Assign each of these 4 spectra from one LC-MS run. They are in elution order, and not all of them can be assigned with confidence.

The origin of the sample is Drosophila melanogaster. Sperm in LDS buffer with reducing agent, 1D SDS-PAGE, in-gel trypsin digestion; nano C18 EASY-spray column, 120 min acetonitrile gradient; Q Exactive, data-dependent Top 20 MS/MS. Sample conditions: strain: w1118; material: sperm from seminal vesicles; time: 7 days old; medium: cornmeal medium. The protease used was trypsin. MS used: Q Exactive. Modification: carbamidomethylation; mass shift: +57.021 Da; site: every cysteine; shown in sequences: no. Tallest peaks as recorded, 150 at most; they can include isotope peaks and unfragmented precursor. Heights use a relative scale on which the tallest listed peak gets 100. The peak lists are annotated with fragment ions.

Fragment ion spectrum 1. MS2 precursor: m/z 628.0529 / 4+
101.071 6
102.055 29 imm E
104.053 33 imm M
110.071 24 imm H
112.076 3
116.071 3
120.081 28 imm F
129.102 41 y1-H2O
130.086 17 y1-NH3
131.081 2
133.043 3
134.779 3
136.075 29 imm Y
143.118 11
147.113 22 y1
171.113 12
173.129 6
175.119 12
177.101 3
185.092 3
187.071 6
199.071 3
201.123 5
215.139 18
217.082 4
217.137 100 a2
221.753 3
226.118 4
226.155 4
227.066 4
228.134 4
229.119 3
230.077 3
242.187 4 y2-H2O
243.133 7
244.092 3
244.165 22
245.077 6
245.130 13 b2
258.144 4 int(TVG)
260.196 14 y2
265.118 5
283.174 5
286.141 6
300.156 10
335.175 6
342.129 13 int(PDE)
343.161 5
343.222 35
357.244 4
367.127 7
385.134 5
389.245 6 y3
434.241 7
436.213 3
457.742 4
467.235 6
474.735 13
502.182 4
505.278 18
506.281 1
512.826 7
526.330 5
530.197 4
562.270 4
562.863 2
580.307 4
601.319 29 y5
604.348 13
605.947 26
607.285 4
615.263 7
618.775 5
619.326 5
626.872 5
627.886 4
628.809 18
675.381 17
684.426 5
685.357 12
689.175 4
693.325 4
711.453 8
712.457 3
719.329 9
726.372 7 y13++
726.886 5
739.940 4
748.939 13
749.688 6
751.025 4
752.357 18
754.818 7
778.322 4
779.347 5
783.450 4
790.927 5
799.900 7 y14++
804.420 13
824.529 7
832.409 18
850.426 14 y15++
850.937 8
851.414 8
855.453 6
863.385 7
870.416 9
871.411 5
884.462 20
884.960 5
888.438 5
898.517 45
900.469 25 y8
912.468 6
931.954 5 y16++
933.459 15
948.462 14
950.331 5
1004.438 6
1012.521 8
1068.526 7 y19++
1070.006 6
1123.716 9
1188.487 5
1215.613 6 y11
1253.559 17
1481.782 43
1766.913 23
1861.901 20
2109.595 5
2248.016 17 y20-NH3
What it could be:
  MLEN[Deamidated]GTYTFHVDTVGNKPDELK - 85%
  none of these - 15%

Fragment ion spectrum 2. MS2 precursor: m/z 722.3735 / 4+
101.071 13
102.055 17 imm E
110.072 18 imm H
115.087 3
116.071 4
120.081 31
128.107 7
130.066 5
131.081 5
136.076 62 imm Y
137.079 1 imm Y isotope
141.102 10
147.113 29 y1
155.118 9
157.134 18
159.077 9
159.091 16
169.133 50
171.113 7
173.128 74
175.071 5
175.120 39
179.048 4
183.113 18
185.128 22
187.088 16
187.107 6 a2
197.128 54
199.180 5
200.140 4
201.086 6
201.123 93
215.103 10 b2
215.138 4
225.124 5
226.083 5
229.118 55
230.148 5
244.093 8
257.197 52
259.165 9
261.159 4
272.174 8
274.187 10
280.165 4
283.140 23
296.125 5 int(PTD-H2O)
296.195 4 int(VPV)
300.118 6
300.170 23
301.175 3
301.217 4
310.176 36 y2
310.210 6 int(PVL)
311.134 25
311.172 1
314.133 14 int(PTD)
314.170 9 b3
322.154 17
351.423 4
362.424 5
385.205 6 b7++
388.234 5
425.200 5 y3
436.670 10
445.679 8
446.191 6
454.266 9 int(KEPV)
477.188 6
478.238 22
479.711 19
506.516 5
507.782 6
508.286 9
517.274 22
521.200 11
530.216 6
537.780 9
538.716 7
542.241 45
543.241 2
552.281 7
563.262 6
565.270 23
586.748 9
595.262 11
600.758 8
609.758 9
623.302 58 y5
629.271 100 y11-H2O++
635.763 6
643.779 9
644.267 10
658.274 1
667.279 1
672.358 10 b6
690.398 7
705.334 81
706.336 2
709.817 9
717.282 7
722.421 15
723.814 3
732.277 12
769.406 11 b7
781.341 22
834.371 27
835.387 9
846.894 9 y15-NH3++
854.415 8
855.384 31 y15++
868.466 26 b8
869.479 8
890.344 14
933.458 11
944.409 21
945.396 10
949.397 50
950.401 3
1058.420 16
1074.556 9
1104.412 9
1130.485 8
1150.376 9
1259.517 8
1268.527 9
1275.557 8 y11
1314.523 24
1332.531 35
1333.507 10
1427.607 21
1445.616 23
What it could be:
  VDVTKEPVPVLPTVHYN[Deamidated]M[Oxidation]GGIPTDYK - 65%
  VDVTKEPVPVLPTVHYNM[Oxidation]GGIPTDYK at M+1 - 5%
  none of these - 30%
The extra dalton could be deamidation or an isotope peak.

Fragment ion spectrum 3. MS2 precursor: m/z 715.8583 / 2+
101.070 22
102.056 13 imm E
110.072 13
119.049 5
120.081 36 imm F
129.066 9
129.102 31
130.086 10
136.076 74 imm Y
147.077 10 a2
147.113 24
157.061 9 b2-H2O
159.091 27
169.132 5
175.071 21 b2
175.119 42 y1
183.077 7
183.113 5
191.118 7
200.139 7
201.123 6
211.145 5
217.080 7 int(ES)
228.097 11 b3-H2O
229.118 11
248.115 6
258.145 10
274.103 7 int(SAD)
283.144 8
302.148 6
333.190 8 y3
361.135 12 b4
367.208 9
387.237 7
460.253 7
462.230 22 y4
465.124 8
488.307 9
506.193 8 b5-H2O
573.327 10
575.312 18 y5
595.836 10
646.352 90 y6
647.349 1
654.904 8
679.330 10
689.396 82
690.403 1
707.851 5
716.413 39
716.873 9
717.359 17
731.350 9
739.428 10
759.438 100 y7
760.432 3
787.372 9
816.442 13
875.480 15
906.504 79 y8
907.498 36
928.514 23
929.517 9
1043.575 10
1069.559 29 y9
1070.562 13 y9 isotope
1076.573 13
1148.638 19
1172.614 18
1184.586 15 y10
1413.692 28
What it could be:
  SSADYFLALESAR at M+1 - 99%

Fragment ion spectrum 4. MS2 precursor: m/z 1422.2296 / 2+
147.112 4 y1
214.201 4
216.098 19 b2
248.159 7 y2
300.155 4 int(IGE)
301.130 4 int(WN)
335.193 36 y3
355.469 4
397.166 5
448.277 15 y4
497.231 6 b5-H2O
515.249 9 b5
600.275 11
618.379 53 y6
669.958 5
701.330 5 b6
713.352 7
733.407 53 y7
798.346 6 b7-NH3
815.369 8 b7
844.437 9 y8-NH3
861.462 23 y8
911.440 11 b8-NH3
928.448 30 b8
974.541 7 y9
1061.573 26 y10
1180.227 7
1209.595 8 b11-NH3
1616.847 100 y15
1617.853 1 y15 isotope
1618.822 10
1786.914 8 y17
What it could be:
  SQIGEWNIQGLPTDELSIQN[Deamidated]GIISTK at M+1 - 90%